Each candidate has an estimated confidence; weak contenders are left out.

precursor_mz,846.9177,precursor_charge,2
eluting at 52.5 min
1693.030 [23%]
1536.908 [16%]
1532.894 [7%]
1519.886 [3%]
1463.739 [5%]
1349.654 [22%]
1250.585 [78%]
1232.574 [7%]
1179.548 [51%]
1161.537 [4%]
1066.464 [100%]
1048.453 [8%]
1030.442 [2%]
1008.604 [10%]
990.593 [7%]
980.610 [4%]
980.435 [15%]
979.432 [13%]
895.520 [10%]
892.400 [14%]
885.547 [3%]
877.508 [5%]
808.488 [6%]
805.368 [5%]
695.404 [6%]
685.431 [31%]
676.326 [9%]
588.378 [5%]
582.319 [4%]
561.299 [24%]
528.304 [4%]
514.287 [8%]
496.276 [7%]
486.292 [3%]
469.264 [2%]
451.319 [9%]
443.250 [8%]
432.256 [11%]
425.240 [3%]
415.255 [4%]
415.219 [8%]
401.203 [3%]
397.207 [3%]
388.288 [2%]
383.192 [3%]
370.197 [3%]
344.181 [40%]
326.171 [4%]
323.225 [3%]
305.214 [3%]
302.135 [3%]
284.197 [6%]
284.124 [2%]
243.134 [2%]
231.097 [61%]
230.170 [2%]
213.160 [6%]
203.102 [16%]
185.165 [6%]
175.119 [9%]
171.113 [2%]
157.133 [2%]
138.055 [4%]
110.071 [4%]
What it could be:
1. TELVAISSSEDEGSLR (99%)
Calculated mass: 1691.8214 Da; Mass error: -0.3 ppm; Matched intensity: 72%; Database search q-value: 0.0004; Precursor neutral mass: 1691.821 Da; Order taken from the database: T1-E2, G13-L15
Assignments:
mz,ion
175.119,y(1)
432.256,y(4)
561.299,y(5)
676.326,y(6)
805.368,y(7)
892.400,y(8)
979.432,y(9)
1066.464,y(10)
1179.548,y(11)
1250.585,y(12)
1349.654,y(13)
231.097,b(2)
344.181,b(3)
443.250,b(4)
514.287,b(5)
1048.453,y(10)-H2O
1161.537,y(11)-H2O
1232.574,y(12)-H2O
326.171,b(3)-H2O
425.240,b(4)-H2O
496.276,b(5)-H2O
203.102,a(2)
415.255,a(4)
486.292,a(5)
171.113,VA internal
185.165,LV-CO internal
213.160,LV internal
243.134,EL internal
284.197,LVA internal
980.435,y(9) 13C

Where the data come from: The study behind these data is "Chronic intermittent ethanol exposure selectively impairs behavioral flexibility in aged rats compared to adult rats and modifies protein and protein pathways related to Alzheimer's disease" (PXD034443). Sampled organism(s): Rattus norvegicus. Sample details: material: hippocampus; time: young adult (8 weeks old at start); tmt mix: ethanol gavage and water gavage rats; fraction: 21. Protease for the digest: trypsin. Spectra from Q Exactive HF.